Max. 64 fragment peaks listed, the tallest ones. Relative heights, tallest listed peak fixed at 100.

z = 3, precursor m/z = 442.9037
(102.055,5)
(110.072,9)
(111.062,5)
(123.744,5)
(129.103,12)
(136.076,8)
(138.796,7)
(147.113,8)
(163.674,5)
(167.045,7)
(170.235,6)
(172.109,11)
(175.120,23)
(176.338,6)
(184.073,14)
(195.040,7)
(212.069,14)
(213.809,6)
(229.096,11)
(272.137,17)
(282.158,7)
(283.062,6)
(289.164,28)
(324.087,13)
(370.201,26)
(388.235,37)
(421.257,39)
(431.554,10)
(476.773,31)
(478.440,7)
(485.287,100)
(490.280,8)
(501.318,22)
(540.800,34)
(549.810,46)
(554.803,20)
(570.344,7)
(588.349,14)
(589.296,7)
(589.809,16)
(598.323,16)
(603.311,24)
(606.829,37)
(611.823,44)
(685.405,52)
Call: NNEQRPSLVNR
Posterior probability: 0.99
Chemical formula: C53H91N21O19 | Monoisotopic mass: 1325.6800 Da | Mass error: +7.0 ppm | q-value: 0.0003
Explained peaks: {"102.055": "imm. E", "175.120": "y1+", "212.069": "b2-NH3+", "229.096": "b2+", "272.137": "y2-NH3+", "289.164": "y2+", "388.235": "y3+", "421.257": "y7++", "476.773": "y8-NH3++", "485.287": "y8++", "501.318": "y4+", "540.800": "y9-H2O++", "549.810": "y9++", "570.344": "y5-H2O+", "588.349": "y5+", "598.323": "y10-NH3++", "606.829": "y10++", "685.405": "y6+"}

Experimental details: The peptides result from digestion with trypsin. Instrument and fragmentation method: Orbitrap Fusion Lumos, HCD.